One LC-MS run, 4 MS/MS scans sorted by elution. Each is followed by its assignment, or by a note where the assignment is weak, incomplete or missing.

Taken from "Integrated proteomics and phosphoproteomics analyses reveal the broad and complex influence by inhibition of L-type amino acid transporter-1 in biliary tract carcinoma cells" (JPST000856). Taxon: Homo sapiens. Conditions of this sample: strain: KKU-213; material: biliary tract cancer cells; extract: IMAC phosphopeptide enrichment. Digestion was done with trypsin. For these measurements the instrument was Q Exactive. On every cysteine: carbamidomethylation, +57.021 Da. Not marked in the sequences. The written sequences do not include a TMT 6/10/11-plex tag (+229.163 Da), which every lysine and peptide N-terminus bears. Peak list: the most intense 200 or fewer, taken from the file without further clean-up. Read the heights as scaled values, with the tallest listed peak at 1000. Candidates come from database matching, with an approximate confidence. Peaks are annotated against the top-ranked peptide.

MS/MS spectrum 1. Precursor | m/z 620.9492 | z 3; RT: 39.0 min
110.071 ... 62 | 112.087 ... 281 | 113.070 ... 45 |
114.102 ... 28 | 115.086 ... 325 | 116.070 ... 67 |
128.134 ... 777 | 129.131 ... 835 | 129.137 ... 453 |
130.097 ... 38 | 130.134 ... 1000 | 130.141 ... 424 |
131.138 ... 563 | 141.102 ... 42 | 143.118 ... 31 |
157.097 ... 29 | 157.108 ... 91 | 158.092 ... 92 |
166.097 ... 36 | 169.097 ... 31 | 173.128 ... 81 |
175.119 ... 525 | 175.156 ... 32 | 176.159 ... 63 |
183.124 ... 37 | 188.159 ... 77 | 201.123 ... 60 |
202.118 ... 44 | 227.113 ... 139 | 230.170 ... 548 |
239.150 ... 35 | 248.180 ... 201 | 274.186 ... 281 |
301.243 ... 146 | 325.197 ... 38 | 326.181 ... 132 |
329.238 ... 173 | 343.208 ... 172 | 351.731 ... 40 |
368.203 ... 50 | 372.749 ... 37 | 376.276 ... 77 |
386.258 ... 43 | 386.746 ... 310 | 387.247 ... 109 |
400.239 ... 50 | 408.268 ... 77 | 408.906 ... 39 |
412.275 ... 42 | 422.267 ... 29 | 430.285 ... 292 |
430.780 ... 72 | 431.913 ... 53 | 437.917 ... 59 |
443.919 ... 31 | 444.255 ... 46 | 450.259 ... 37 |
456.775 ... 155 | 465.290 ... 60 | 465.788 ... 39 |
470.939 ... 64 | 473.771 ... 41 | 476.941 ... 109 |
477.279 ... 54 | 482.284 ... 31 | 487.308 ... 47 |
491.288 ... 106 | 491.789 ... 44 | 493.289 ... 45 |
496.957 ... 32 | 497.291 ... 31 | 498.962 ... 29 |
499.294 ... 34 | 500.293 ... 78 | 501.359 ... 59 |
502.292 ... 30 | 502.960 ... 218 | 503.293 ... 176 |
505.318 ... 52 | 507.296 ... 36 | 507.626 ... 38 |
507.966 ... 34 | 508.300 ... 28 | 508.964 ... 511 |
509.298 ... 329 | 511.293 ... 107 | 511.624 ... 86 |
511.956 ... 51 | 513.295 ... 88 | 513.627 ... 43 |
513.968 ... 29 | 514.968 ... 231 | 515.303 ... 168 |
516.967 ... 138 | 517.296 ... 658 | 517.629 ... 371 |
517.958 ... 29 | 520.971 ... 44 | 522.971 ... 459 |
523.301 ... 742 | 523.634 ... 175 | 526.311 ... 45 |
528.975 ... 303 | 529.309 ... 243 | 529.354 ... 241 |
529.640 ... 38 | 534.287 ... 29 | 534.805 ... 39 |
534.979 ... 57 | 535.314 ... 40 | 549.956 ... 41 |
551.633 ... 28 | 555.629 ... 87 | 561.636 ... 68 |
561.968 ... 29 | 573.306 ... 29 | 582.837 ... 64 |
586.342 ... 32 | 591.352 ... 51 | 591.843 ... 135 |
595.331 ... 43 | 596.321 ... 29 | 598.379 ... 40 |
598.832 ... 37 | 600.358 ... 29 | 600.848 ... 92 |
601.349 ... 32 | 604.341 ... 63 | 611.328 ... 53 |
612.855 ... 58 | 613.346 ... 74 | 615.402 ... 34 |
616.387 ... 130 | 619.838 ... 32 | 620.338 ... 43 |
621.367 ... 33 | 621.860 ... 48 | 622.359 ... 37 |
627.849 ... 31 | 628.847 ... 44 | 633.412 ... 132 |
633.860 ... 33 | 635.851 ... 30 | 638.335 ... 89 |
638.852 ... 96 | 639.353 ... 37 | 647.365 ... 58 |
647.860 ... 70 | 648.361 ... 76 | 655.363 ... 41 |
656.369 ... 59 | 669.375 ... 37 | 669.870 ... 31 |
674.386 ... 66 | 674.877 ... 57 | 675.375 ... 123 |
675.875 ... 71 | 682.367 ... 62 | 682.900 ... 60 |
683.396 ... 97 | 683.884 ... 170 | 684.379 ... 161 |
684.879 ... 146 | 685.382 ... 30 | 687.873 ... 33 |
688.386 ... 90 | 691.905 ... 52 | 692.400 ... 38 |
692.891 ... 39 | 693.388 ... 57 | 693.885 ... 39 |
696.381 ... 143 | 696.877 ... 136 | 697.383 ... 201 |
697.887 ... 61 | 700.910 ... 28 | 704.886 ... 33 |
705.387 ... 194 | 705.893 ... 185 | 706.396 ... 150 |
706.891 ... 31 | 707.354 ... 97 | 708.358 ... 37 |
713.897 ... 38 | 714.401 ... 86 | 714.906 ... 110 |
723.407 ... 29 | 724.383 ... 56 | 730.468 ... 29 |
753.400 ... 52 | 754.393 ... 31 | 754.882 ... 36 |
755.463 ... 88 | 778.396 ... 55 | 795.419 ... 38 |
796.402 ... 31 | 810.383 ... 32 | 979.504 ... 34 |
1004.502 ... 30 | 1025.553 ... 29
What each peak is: tag reporter at 130.134 | tag reporter at 129.131 | tag reporter at 128.134 | tag reporter at 131.138 | tag ion at 230.170 | y1 at 175.119 | tag reporter at 129.137 | tag reporter at 130.141 | b5++ at 386.746 | b2 at 430.285 | y2 at 274.186 | Imm-R-NH3 at 112.087 | b3 at 529.354 | b1 at 329.238 | y3-H3PO4 at 343.208 | b7-H3PO4++ at 456.775 | a1 at 301.243 | b4 at 616.387 | b5++ iso1 at 387.247 | y1-NH3 at 158.092 | y1-H2O at 157.108 | b5-NH3 at 755.463 | b8-H3PO4++ at 500.293 | a3 at 501.359 | internal TVSR at 444.255 | b2-H2O at 412.275 | b4-H2O at 598.379 | b6++ at 422.267
Peptide: VTVSRAS[Phospho]SS[Phospho]RS[Phospho]VR
Posterior probability: 45%
Also possible: VTVSRAS[Phospho]S[Phospho]SRS[Phospho]VR (35%); VTVSRASS[Phospho]S[Phospho]RS[Phospho]VR (10%); VTVSRAS[Phospho]S[Phospho]S[Phospho]RSVR (5%)
Too few site-determining ions to place the modification firmly.

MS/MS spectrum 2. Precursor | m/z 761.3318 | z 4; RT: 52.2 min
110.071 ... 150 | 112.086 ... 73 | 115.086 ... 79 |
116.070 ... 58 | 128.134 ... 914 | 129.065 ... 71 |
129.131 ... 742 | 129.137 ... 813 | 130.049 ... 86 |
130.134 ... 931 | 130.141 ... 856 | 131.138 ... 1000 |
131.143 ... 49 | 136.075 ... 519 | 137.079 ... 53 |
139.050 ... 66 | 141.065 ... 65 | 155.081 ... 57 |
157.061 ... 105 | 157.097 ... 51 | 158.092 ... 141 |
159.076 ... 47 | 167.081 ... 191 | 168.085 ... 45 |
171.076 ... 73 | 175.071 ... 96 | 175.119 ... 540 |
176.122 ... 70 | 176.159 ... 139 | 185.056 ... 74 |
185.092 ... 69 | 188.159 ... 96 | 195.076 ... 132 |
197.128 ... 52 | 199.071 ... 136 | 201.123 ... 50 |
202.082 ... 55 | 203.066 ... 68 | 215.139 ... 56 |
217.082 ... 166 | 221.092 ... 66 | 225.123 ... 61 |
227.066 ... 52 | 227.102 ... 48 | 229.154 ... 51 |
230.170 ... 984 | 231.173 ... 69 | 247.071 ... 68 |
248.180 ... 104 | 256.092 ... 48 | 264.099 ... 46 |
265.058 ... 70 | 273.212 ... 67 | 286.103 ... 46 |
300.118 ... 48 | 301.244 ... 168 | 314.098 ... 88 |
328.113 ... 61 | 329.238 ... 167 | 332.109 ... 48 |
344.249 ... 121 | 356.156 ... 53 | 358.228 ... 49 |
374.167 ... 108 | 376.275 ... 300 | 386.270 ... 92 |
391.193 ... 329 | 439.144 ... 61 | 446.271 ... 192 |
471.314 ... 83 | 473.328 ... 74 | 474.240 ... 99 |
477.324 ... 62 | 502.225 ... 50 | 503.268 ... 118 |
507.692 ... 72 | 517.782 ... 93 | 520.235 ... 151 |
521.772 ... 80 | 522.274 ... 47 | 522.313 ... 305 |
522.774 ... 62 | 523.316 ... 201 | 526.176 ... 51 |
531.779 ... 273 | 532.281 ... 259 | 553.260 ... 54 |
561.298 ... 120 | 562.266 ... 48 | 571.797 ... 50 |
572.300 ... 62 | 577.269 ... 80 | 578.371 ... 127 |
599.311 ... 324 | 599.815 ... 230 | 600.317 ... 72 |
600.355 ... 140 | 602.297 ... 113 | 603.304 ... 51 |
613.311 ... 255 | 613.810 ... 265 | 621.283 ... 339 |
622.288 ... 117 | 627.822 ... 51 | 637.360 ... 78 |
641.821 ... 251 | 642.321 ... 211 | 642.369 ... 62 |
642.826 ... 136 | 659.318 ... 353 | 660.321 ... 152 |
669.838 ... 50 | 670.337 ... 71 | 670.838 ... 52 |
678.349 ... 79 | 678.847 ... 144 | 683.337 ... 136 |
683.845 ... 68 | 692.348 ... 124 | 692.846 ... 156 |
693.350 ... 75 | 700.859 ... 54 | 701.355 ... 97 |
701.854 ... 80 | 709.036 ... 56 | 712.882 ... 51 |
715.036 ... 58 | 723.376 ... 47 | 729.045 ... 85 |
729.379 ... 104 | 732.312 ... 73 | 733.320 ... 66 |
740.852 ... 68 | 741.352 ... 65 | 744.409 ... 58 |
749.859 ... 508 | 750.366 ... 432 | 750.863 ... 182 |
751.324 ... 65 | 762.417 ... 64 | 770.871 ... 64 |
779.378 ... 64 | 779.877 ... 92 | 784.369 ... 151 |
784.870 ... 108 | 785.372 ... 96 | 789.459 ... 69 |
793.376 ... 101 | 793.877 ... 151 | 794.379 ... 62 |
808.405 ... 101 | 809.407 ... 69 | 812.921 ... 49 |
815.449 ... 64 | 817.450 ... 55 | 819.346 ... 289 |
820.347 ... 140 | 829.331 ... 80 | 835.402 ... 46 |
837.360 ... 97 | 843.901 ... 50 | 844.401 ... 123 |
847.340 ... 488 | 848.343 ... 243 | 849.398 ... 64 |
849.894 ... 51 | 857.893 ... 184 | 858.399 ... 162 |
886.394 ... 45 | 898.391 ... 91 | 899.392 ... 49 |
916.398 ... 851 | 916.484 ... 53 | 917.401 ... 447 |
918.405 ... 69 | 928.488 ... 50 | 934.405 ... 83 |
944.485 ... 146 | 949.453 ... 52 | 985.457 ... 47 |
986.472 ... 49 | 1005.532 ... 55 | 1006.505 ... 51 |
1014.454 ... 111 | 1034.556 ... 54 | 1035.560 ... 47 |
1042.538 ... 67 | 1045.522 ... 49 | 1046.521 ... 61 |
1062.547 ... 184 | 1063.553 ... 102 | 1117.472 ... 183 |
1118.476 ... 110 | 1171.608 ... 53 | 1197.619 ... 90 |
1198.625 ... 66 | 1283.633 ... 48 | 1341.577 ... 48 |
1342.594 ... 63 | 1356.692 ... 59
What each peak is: tag reporter at 131.138 | tag ion at 230.170 | tag reporter at 130.134 | tag reporter at 128.134 | tag reporter at 130.141 | y8-H3PO4 at 916.398 | tag reporter at 129.137 | tag reporter at 129.131 | y1 at 175.119 | Imm-Y at 136.075 | y8-H3PO4 iso1 at 917.401 | y5 at 621.283 | y3 at 391.193 | y7-H3PO4 at 819.346 | b8++ at 531.779 | b9++ iso1 at 613.810 | b8++ iso1 at 532.281 | b9++ at 613.311 | b10++ at 641.821 | b10++ iso1 at 642.321 | b8 at 1062.547 | y10-H3PO4 at 1117.472 | b11++ iso1 at 692.846 | y4 at 520.235 | b13-NH3++ at 784.369 | y1-NH3 at 158.092 | y7-H3PO4 iso1 at 820.347 | b11-H2O++ at 683.337 | b10++ iso2 at 642.826 | b11++ at 692.348 | b7++ at 503.268 | y5 iso1 at 622.288 | p+++ at 1014.454 | y10-H3PO4 iso1 at 1118.476 | y3-NH3 at 374.167 | b13-NH3++ iso1 at 784.870 | b8 iso1 at 1063.553 | b13-NH3++ iso2 at 785.372 | b1 at 386.270 | b4-NH3 at 637.360 | b11++ iso2 at 693.350 | Imm-R-NH3 at 112.086 | y6-H2O at 732.312 | y8++ at 507.692 | y1 iso1 at 176.122 | tag ion iso1 at 231.173 | a5 at 789.459 | y8-H3PO4 iso2 at 918.405 | b11-H2O++ iso1 at 683.845 | b12-NH3++ at 740.852 | y6-H2O iso1 at 733.320 | b12-NH3++ iso1 at 741.352 | b8-NH3 iso1 at 1046.521 | b5 at 817.450 | b7 at 1005.532 | a8 at 1034.556 | Imm-Y iso1 at 137.079 | y4-H2O at 502.225 | b8-NH3 at 1045.522 | tag reporter at 131.143 | a8 iso1 at 1035.560
Peptide: RGPNYTSGYGTNSELSNPS[Phospho]ETESER via the M+1 peak
Posterior probability: 55%
Also possible: RGPNYTSGYGTN[Deamidated]S[Phospho]ELSNPSETESER (35%)

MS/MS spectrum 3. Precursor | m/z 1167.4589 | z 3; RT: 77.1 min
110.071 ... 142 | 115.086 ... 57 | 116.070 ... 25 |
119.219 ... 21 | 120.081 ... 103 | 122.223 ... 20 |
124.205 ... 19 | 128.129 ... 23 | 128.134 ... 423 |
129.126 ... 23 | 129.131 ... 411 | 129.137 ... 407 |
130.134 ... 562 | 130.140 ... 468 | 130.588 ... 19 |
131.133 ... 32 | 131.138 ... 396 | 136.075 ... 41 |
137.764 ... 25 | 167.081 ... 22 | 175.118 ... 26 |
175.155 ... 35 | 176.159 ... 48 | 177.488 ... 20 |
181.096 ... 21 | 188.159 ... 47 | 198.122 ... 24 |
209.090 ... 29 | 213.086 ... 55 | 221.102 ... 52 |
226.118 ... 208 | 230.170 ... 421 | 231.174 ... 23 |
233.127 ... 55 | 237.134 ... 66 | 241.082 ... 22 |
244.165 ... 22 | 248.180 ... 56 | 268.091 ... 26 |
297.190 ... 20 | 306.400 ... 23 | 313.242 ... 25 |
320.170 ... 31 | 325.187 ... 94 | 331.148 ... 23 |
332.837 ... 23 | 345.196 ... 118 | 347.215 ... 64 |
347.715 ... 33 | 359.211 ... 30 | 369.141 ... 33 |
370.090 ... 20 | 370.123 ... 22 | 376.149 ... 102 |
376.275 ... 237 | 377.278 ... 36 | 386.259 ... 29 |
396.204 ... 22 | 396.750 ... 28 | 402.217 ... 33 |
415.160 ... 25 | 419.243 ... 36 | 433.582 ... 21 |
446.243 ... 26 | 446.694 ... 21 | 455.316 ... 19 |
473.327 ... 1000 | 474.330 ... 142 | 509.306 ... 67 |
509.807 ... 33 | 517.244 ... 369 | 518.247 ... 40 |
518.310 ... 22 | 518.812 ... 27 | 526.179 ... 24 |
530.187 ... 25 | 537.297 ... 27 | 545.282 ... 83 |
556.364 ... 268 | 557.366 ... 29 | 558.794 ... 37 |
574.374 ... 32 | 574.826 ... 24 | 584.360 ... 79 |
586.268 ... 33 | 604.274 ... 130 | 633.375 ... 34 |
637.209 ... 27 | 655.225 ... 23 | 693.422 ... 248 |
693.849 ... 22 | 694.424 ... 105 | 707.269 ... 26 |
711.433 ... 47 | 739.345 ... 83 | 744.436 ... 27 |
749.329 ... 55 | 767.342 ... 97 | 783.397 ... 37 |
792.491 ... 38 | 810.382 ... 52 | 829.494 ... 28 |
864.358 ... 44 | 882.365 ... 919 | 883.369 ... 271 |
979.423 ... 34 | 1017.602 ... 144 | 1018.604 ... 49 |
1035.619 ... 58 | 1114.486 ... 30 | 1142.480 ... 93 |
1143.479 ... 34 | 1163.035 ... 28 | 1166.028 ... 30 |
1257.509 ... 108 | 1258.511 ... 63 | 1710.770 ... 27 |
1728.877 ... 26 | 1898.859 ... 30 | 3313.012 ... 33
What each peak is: y2 at 473.327 | b6 at 882.365 | tag reporter at 130.134 | tag reporter at 130.140 | tag reporter at 128.134 | tag ion at 230.170 | tag reporter at 129.131 | tag reporter at 129.137 | tag reporter at 131.138 | b3 at 517.244 | b6 iso1 at 883.369 | y3-H3PO4 at 556.364 | y4-H3PO4 at 693.422 | y1 at 376.275 | internal PQ at 226.118 | y7-H3PO4 at 1017.602 | Imm-H at 110.071 | y2 iso1 at 474.330 | b4 at 604.274 | b1 at 345.196 | b9 at 1257.509 | y4-H3PO4 iso1 at 694.424 | Imm-F at 120.081 | internal YDP at 376.149 | b5 at 767.342 | internal PQV at 325.187 | b8 at 1142.480 | a5 at 739.345 | y7-H3PO4++ at 509.306 | internal VH at 237.134 | y4-H3PO4++ at 347.215 | b9 iso1 at 1258.511 | internal DP at 213.086 | b5-H2O at 749.329 | y7-H3PO4 iso1 at 1018.604 | b6-H2O at 864.358 | Imm-Y at 136.075 | b3 iso1 at 518.247 | y5-H3PO4 at 792.491 | y1 iso1 at 377.278 | b7 at 979.423 | b8 iso1 at 1143.479 | y7-H3PO4++ iso1 at 509.807 | b2 at 402.217 | b4-H2O at 586.268 | y4-H3PO4++ iso1 at 347.715 | tag reporter at 131.133 | a8 at 1114.486 | y3-H3PO4 iso1 at 557.366 | y5-H3PO4++ at 396.750 | internal PQ-CO at 198.122 | y8-H3PO4++ at 574.826 | tag reporter at 128.129 | tag ion iso1 at 231.174 | tag reporter at 129.126 | y4++ at 396.204 | y2-H2O at 455.316
Peptide: DGDSYDPYDFS[Phospho]DT[Phospho]EEEMPQVHT[Phospho]PK
Posterior probability: 99%
Also possible: n/a
Stretches of unproven order: F10-V20, H21-T22

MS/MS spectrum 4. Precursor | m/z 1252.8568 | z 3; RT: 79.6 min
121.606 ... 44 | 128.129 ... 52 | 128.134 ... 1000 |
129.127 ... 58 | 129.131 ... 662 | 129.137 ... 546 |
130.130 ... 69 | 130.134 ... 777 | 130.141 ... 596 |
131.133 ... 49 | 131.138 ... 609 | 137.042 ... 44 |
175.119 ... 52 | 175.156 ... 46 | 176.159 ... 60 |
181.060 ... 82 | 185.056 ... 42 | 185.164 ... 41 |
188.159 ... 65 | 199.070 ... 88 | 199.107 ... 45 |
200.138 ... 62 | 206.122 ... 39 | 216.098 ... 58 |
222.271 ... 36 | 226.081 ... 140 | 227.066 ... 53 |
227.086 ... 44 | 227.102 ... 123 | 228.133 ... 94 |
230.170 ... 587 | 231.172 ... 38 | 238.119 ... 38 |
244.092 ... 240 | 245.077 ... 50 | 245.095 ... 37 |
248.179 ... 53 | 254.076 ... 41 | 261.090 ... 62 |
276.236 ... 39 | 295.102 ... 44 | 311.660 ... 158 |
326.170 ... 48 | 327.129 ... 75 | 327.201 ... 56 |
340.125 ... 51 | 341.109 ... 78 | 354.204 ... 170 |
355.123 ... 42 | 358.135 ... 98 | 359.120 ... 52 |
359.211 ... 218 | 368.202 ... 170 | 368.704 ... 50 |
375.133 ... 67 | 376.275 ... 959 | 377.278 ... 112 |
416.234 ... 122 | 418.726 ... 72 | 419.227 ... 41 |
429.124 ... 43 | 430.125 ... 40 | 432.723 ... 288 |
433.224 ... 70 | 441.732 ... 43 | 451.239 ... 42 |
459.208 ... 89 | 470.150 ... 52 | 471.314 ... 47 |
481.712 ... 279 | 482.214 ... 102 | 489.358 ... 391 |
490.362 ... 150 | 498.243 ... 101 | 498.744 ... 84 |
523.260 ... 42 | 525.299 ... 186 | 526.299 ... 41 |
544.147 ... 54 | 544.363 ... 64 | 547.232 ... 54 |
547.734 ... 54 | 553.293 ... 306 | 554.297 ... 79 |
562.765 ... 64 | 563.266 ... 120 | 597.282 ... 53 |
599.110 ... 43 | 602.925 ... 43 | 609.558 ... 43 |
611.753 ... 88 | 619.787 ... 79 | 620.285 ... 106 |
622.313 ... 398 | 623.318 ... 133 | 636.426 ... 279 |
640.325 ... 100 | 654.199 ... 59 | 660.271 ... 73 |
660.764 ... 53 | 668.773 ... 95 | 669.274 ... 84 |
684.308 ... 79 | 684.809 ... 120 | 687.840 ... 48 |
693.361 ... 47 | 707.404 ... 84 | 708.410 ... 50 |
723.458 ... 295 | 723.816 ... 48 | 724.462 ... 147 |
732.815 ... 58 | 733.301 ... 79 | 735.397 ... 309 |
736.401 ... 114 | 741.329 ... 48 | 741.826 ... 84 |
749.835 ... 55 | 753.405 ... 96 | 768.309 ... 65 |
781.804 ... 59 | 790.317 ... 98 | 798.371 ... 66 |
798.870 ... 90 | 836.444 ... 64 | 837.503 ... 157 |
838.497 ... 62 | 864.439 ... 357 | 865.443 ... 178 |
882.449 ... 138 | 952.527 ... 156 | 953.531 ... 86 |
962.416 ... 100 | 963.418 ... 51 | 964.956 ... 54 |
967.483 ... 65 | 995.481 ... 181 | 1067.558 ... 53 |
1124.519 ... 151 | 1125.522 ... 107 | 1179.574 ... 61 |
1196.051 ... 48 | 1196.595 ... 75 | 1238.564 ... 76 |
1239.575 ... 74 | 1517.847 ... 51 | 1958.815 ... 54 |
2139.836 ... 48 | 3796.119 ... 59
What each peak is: tag reporter at 128.134 | y1 at 376.275 | tag reporter at 130.134 | tag reporter at 129.131 | tag reporter at 131.138 | tag reporter at 130.141 | tag ion at 230.170 | tag reporter at 129.137 | b4-H3PO4 at 622.313 | y2 at 489.358 | b6-H3PO4 at 864.439 | b5-H3PO4 at 735.397 | b3 at 553.293 | y4 at 723.458 | b6-H3PO4++ at 432.723 | y3 at 636.426 | b6++ at 481.712 | internal EN at 244.092 | b1 at 359.211 | a3 at 525.299 | b7-H3PO4 at 995.481 | b6-H3PO4 iso1 at 865.443 | b5-H3PO4++ at 368.202 | b4-H3PO4++ at 311.660 | y5 at 837.503 | y6 at 952.527 | b8-H3PO4 at 1124.519 | y2 iso1 at 490.362 | y4 iso1 at 724.462 | internal EN-H2O at 226.081 | b4-H3PO4 iso1 at 623.318 | b2 at 416.234 | b10-H3PO4++ iso1 at 684.809 | b5-H3PO4 iso1 at 736.401 | y1 iso1 at 377.278 | b8-H3PO4 iso1 at 1125.522 | b9-H3PO4++ iso1 at 620.285 | b6++ iso1 at 482.214 | b7-H3PO4++ at 498.243 | b6 at 962.416 | b11++ at 790.317 | internal NEN at 358.135 | b9++ at 668.773 | internal NL at 228.133 | b8++ at 611.753 | y6 iso1 at 953.531 | b11-H3PO4++ iso1 at 741.826 | b9++ iso1 at 669.274 | b7-H3PO4++ iso1 at 498.744 | b10++ at 733.301 | b9-H3PO4++ at 619.787 | b3 iso1 at 554.297 | b10-H3PO4++ at 684.308 | b9-H3PO4 at 1238.564 | y8 at 1196.595 | b9-H3PO4 iso1 at 1239.575 | b6-H3PO4++ iso1 at 433.224 | tag reporter at 130.130 | internal MEN at 375.133 | b8-H3PO4++ at 562.765 | internal EM at 261.090 | internal NL-CO at 200.138 | y8-NH3 at 1179.574 | b11-NH3++ at 781.804 | internal EN-CO at 216.098 | tag reporter at 129.127 | internal NLV at 327.201 | b7++ iso1 at 547.734 | b7++ at 547.232 | internal EN[Deamidated]-H2O at 227.066 | y7 at 1067.558 | tag reporter at 128.129 | internal N[Deamidated]GAD at 359.120 | b6 iso1 at 963.418 | internal NEN-H2O at 340.125 | internal EN[Deamidated] at 245.077 | b5-H3PO4++ iso1 at 368.704 | tag reporter at 131.133 | b11-H3PO4++ at 741.329 | internal EN-H2O iso1 at 227.086 | a3 iso1 at 526.299 | tag ion iso1 at 231.172 | internal EN iso1 at 245.095
Peptide: EGHS[Phospho]LEMENENLVEN[Deamidated]GADS[Phospho]DEDDNSFLK
Posterior probability: 65%
Also possible: EGHS[Phospho]LEMENENLVENGADS[Phospho]DEDDNSFLK via the M+1 peak (20%)
A deamidated peptide is hard to tell from a heavier isotope of the unmodified one.